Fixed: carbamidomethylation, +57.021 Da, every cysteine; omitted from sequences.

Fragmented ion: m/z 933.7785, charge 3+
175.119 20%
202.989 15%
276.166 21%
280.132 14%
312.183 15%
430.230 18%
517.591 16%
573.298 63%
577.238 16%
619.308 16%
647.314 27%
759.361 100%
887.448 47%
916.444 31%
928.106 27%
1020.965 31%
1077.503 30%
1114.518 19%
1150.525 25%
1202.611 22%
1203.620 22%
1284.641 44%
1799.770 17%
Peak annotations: 175.119 -> y_1 | 276.166 -> y_2 | 573.298 -> y_5 | 647.314 -> b_6 | 759.361 -> y_7 | 887.448 -> y_8 | 916.444 -> b_9-H2O | 928.106 -> precursor-NH3³⁺ | 1150.525 -> b_11
Assignment: (pyro)-QPITSHLSSDTTTSGTSDLKGEPAETR, probable
Modified residues: cyclisation to pyroglutamate on the N-terminus
Formula: C115H187N33O48
Monoisotopic mass: 2798.3206 Da
Mass error: -2.5 ppm
Intensity explained: 55%
Cleavages seen: 7 of 26
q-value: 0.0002
From protein: Phosphatase and actin regulator 2 (PHACTR2, O75167)
Position in protein: 273-299
Organism: Homo sapiens
Residues the ladder does not order: Q1-H6, L7-T11, T12-L19, G21-E22, P23-E25

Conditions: Species sampled: Homo sapiens. Sample conditions: material: retinal pigment epithelium, organelle-enriched fraction; clinical group: no AMD (Minnesota Grading System stage 1). Cleavage enzyme: trypsin. Instrument: Orbitrap Fusion Lumos.